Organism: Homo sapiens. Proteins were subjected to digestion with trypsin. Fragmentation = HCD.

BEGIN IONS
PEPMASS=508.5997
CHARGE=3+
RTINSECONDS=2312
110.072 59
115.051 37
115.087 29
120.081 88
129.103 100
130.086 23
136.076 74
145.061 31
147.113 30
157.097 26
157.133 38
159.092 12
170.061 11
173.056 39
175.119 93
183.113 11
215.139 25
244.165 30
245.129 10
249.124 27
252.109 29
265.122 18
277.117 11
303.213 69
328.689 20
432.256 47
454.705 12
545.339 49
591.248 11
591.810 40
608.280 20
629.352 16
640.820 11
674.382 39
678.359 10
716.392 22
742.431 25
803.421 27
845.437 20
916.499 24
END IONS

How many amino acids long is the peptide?
It has 12 residues.

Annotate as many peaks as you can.
175.119: y1+, 303.213: y2+, 432.256: y3+, 545.339: y4+, 674.382: y5+, 803.421: y6+, 916.499: y7+, 591.810: y9++, 115.051: b1+, 608.280: b5+, 328.689: y5-H2O++, 591.248: b5-NH3+, 252.109: internal-NH, 110.072: H immonium

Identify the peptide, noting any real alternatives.
(+43.01)-ALNHEIEELEKR
Certainty: secure
Next best: none close

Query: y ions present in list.
y1, y2, y3, y4, y5, y6, y7 and y9.

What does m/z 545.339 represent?
m/z 545.339 represents y4+, namely the last 4 residues (LEKR), charge 1+.